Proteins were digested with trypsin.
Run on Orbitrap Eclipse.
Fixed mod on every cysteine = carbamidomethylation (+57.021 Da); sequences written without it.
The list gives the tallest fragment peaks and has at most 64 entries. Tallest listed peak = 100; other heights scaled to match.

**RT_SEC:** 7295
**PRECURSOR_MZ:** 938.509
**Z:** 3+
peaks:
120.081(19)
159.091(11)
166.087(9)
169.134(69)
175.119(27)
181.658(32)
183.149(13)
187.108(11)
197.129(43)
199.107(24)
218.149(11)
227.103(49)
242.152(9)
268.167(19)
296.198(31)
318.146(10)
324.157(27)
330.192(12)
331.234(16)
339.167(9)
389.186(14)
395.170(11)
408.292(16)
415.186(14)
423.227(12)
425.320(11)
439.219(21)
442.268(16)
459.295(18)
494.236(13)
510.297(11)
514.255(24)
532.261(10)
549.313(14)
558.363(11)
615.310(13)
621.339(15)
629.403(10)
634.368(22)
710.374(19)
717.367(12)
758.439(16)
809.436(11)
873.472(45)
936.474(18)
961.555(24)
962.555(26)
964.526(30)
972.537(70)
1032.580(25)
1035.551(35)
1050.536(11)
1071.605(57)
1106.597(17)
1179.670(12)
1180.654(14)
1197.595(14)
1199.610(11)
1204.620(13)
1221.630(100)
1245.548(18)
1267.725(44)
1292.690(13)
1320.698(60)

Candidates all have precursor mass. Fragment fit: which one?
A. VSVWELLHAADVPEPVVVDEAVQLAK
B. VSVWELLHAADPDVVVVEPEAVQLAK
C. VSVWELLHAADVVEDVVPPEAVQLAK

VSVWELLHAADVPEPVVVDEAVQLAK, option A. The b and y ion matches total 17 for A, 12 for B and 13 for C.

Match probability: 0.99
Interpreted peaks: y2 218.149, y3 331.234, y4 459.295, y5 558.363, y6 629.403, y7 758.439, y8 873.472, y9 972.537, y10 1071.605, y12 1267.725, y12++ 634.368, b2 187.108, b8 964.526, b9 1035.551, b10 1106.597, b11 1221.630, b12 1320.698, y4-NH3 442.268, b3-H2O 268.167, internal-VP-CO 169.134, internal-VP 197.129, internal-PE-CO 199.107, internal-PE 227.103, internal-QL 242.152, internal-PVV 296.198, internal-PEP 324.157, internal-HAAD 395.170, internal-VDEA 415.186, internal-VPEP 423.227, imm W 159.091